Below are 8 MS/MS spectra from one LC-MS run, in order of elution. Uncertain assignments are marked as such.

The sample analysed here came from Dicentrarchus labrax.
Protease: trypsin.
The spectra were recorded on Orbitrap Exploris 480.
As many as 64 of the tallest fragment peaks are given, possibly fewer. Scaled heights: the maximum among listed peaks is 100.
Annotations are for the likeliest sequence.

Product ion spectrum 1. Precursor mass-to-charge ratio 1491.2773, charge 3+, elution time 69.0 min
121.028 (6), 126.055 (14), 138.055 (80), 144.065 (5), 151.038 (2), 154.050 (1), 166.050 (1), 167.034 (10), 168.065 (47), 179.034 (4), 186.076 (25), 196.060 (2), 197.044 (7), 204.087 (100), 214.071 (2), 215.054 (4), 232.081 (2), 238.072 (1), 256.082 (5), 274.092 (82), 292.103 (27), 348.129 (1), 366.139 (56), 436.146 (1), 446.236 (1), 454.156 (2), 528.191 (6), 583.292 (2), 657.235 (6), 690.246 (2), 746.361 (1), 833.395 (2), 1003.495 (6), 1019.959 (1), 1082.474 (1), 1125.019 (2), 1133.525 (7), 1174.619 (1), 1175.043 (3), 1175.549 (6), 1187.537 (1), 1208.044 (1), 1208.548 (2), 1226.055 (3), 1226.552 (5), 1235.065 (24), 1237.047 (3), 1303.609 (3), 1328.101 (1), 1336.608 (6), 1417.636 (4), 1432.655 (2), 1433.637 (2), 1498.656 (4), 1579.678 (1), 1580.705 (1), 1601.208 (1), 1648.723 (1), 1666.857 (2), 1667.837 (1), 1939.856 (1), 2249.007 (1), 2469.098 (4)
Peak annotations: oxonium HexNAc fragment (138.055), oxonium HexNAc fragment (144.065), oxonium HexNAc-2H2O (168.065), oxonium HexNAc-H2O (186.076), oxonium HexNAc (204.087), oxonium NeuAc-H2O (274.092), oxonium NeuAc (292.103), oxonium HexHexNAc (366.139), y4+ (446.236), oxonium Hex2HexNAc (528.191), y5+ (583.292), oxonium HexHexNAcNeuAc (657.235), y6+ (746.361), y7+ (833.395), y9+ (1003.495), y20++ (1019.959), Y0++ (1133.525), y11+ (1175.549), Y1++ (1235.065), y13+ (1303.609), Y2++ (1336.608), Y3++ (1417.636), y14+ (1432.655), b15+ (1433.637), Y4++ (1498.656), Y5++ (1579.678), y16+ (1648.723), y19+ (1939.856), Y1+ (2469.098)
Leading candidate: LN[Glycan:HexNAc4Hex5NeuAc2]VSGFTDEGAGDGLSYHNGQK as its M+1 isotope - 0.90

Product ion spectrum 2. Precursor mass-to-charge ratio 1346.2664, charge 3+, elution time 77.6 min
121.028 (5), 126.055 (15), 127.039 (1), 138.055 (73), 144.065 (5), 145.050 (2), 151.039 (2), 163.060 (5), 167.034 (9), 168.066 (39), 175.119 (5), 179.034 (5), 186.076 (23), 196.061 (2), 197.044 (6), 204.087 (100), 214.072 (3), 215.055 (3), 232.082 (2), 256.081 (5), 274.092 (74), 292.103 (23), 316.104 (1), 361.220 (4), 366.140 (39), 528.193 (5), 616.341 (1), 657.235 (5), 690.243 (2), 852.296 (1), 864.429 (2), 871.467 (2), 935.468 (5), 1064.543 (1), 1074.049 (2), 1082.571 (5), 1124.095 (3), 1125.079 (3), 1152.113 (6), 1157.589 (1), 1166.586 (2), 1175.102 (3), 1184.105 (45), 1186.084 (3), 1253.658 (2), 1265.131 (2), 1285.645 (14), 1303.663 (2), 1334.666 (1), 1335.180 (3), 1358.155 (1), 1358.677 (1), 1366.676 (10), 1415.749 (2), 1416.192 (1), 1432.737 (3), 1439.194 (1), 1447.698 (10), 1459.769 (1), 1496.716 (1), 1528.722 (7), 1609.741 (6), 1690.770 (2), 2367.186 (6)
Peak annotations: oxonium HexNAc fragment (138.055), oxonium HexNAc fragment (144.065), oxonium HexNAc-2H2O (168.066), y1+ (175.119), oxonium HexNAc-H2O (186.076), oxonium HexNAc (204.087), oxonium NeuAc-H2O (274.092), oxonium NeuAc (292.103), y3+ (361.220), oxonium HexHexNAc (366.140), oxonium Hex2HexNAc (528.193), b5+ (616.341), oxonium HexHexNAcNeuAc (657.235), b7+ (864.429), b8-CH4SO+ (871.467), b8+ (935.468), Y0++ (1082.571), Y1++ (1184.105), b12-H2O+ (1285.645), b12+ (1303.663), Y3++ (1366.676), Y4++ (1447.698), b14+ (1459.769), Y5++ (1528.722), Y1+ (2367.186)
Leading candidate: KTLSWTM[Oxidation]APSALGVMN[Glycan:HexNAc3Hex6NeuAc1]VSVR - 0.90
Precursor mass error: +2.2 ppm

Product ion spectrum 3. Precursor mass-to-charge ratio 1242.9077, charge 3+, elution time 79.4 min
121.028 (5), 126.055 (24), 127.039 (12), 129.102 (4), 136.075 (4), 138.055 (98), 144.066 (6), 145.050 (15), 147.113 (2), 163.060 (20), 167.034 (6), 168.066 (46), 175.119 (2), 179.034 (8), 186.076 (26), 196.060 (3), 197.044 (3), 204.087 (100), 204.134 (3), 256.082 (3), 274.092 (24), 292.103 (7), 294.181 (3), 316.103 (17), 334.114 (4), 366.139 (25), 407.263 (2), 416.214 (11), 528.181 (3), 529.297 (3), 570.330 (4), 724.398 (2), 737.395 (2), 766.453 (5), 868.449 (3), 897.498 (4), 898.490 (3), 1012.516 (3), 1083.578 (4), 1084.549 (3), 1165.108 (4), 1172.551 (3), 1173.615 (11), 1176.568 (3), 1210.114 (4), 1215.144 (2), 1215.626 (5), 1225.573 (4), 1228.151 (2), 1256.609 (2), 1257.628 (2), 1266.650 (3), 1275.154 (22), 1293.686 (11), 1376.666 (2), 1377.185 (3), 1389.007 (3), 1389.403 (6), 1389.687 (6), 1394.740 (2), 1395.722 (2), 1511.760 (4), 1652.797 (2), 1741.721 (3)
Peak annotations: y1-H2O+ (129.102), imm Y (136.075), oxonium HexNAc fragment (138.055), oxonium HexNAc fragment (144.066), y1+ (147.113), oxonium HexNAc-2H2O (168.066), oxonium HexNAc-H2O (186.076), oxonium HexNAc (204.087), y3++ (204.134), y2+ (294.181), oxonium HexHexNAc (366.139), y3+ (407.263), y4+ (570.330), b6+ (724.398), y6+ (766.453), y7+ (897.498), y8+ (1012.516), Y0++ (1173.615), Y1++ (1275.154), y11+ (1293.686), Y2++ (1376.666), y12+ (1394.740)
Leading candidate: VKAVYYNNTPIADMPVYLFK plus an N-glycan near 1378 Da; its composition is open, taking the precursor as the M+2 isotope peak - 0.90

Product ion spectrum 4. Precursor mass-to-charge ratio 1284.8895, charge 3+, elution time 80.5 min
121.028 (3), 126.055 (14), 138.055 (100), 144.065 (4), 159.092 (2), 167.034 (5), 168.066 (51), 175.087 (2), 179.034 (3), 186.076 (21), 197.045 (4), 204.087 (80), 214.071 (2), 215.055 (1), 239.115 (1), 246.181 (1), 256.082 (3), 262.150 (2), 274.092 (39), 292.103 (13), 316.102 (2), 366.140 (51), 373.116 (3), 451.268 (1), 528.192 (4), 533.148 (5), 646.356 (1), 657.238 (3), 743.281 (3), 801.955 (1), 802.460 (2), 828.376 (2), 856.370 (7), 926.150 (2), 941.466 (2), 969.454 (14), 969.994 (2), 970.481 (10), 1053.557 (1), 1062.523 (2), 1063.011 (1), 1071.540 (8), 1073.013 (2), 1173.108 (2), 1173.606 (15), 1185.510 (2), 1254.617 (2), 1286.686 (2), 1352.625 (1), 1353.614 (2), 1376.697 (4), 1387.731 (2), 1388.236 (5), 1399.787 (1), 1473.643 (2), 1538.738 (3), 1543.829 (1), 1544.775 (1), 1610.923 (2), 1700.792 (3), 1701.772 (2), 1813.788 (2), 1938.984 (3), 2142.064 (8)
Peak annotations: oxonium HexNAc fragment (138.055), oxonium HexNAc fragment (144.065), oxonium HexNAc-2H2O (168.066), oxonium HexNAc-H2O (186.076), oxonium HexNAc (204.087), oxonium NeuAc-H2O (274.092), oxonium NeuAc (292.103), oxonium HexHexNAc (366.140), b3+ (373.116), oxonium Hex2HexNAc (528.192), b4+ (533.148), y6+ (646.356), oxonium HexHexNAcNeuAc (657.238), b6+ (743.281), a7+ (828.376), b7+ (856.370), b8+ (969.454), Y0++ (969.994), Y1++ (1071.540), Y0+ (1938.984), Y1+ (2142.064)
Leading candidate: C[Carbamidomethyl]PDC[Carbamidomethyl]PILIPLN[Glycan:HexNAc4Hex5NeuAc1]NTNGLK - 0.90
Precursor mass error: -0.2 ppm

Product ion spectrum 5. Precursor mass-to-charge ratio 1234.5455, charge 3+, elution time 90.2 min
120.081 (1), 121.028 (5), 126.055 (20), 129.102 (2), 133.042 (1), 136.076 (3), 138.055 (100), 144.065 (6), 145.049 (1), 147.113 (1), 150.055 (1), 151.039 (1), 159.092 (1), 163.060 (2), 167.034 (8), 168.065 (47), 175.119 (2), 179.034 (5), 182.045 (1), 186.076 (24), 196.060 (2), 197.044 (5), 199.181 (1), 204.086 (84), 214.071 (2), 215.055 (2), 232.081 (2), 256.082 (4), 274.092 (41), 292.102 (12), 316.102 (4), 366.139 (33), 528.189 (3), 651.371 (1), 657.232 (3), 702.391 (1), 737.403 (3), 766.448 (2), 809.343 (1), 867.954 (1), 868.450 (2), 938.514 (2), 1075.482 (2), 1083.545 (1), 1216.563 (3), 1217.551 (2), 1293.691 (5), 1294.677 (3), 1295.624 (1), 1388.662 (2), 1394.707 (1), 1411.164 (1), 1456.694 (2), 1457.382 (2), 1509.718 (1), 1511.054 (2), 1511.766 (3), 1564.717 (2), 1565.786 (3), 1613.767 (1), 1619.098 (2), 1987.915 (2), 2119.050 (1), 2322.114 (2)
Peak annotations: imm F (120.081), y1-H2O+ (129.102), imm Y (136.076), oxonium HexNAc fragment (138.055), oxonium HexNAc fragment (144.065), y1+ (147.113), oxonium HexNAc-2H2O (168.065), oxonium HexNAc-H2O (186.076), oxonium HexNAc (204.086), oxonium HexHexNAc (366.139), oxonium Hex2HexNAc (528.189), y6+ (766.448), b7-NH3+ (809.343), y9+ (1083.545), y11+ (1293.691), Y0+ (2119.050), Y1+ (2322.114)
Leading candidate: AVYYNNTPIADMPVYLFK with an N-glycan of about 1582 Da, composition not settled, taking the precursor as the M+1 isotope peak - 0.90

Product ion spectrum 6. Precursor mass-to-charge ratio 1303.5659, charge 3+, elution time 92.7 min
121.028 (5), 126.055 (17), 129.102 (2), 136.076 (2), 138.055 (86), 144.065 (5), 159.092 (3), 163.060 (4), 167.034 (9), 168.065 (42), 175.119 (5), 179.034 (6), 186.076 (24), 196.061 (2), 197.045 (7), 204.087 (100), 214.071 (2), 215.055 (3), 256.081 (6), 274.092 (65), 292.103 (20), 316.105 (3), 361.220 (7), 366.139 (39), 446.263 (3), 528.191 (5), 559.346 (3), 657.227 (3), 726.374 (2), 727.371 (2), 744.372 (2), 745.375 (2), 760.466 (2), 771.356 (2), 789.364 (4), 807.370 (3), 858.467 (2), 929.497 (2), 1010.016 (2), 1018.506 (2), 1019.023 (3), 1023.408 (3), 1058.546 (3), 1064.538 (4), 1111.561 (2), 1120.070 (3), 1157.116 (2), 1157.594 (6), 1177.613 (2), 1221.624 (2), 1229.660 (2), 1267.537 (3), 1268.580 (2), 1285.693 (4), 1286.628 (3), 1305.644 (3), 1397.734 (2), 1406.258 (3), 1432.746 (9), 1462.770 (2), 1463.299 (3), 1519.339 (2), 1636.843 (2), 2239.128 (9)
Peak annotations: none
Leading candidate: unidentified

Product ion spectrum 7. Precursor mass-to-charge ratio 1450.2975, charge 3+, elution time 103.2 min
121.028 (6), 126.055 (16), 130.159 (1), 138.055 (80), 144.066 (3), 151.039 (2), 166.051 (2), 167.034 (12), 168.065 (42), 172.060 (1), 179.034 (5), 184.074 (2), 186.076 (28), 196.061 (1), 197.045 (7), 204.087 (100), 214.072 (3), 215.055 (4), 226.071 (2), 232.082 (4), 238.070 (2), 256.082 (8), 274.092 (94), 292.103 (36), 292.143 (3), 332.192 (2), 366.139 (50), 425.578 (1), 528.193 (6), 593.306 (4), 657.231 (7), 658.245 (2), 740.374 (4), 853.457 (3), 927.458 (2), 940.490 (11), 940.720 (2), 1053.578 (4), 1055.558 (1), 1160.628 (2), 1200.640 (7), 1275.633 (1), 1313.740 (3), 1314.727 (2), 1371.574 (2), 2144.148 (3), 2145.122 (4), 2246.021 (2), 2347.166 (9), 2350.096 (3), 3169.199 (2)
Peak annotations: oxonium HexNAc fragment (138.055), oxonium HexNAc fragment (144.066), oxonium HexNAc-2H2O (168.065), oxonium HexNAc-H2O (186.076), oxonium HexNAc (204.087), oxonium NeuAc-H2O (274.092), oxonium NeuAc (292.103), y3+ (332.192), oxonium HexHexNAc (366.139), oxonium Hex2HexNAc (528.193), y5+ (593.306), oxonium HexHexNAcNeuAc (657.231), y6+ (740.374), y7+ (853.457), y8+ (940.490), y9+ (1053.578), y10+ (1200.640), Y2++ (1275.633), y11+ (1313.740), Y1+ (2347.166)
Leading candidate: DLN[Glycan:HexNAc4Hex5NeuAc2]SSSNLLFLSLFNFQGK - 0.90
Precursor mass error: +0.7 ppm

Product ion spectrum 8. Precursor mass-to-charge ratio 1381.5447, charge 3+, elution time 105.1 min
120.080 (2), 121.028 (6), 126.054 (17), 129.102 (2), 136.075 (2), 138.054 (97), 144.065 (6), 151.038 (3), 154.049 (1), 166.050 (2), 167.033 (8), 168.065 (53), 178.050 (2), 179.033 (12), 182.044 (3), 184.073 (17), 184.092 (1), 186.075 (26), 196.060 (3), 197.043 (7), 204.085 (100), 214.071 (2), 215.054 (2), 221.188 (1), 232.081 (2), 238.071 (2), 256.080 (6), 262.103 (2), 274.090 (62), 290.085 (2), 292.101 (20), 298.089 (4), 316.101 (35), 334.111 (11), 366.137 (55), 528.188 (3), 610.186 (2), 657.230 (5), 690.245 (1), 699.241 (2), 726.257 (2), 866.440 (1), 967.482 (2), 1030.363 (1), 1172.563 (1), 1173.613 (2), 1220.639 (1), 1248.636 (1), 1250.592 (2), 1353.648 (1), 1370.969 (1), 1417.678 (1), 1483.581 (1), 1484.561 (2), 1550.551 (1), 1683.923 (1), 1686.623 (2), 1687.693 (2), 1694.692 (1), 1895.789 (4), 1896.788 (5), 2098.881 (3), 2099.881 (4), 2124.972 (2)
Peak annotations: oxonium HexNAc fragment (138.054), oxonium HexNAc fragment (144.065), oxonium HexNAc-2H2O (168.065), oxonium HexNAc-H2O (186.075), oxonium HexNAc (204.085), y2+ (262.103), oxonium NeuAc-H2O (274.090), oxonium NeuAc (292.101), oxonium HexHexNAc (366.137), oxonium Hex2HexNAc (528.188), y5+ (610.186), oxonium HexHexNAcNeuAc (657.230), b8+ (866.440), b9+ (967.482), y9+ (1030.363), y13+ (1483.581), Y0+ (1895.789), Y0+ M+1 (1896.788), Y1+ (2098.881), Y1+ M+1 (2099.881)
Leading candidate: MAPLPEN[Glycan:HexNAc5Hex4NeuAc2]ITSTMMGC[Carbamidomethyl]QD as its M+1 isotope - 0.90